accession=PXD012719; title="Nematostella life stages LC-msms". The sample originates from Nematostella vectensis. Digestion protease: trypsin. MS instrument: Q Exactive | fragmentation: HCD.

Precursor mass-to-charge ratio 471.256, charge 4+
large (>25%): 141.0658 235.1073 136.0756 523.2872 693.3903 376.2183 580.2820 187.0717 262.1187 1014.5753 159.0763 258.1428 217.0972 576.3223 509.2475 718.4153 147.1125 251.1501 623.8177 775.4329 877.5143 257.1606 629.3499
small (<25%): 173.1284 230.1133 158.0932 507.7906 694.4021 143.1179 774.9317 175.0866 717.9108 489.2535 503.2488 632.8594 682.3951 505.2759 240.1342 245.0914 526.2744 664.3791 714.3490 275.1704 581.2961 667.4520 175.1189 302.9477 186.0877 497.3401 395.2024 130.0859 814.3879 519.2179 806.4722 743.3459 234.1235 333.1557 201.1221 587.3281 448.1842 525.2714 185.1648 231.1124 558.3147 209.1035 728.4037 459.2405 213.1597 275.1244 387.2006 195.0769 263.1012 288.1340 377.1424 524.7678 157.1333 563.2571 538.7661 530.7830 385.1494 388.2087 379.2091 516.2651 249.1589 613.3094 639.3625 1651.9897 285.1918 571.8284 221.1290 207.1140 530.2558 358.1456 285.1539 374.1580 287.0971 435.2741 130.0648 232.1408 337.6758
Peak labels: y1 +K = 147.1125, y2 +Q = 275.1704, y3 +T = 376.2183, y4 +F = 523.2872, y6 +GI = 693.3903, y7 +I = 806.4722, y8 +A = 877.5143, y9 +H = 1014.5753, y9^2+ = 507.7906, y10^2+ +H = 576.3223, y11^2+ +L = 632.8594, y12^2+ +V = 682.3951, y13^2+ +A = 717.9108, y14^2+ +N = 774.9317, b2 +AD = 187.0717, b4 +FN = 448.1842, b5 +A = 519.2179, b9^2+ = 503.2488, b10^2+ +A = 538.7661, b12^2+ +IG = 623.8177, y1-NH3 = 130.0859, y2-H2O = 257.1606, y2-NH3 = 258.1428, y4-H2O = 505.2759, b7-NH3 = 714.3490, b10-NH3^2+ = 530.2558, a2 = 159.0763, internal NAV = 285.1539, internal FNA = 333.1557, internal DFN = 377.1424, internal HAIG = 379.2091, internal LHH = 388.2087, y13^2+ isotope = 718.4153, y14^2+ isotope = 775.4329
Assignment: ADFNAVLHHAIGIFTQK (0.99)
Mods: none | Elemental formula: C87H132N24O23 | Calculated monoisotopic mass: 1880.9897 Da | Explained intensity: 42% | Species: Nematostella vectensis | Observed mass: 1880.995 Da | Order taken from the database: A1-D2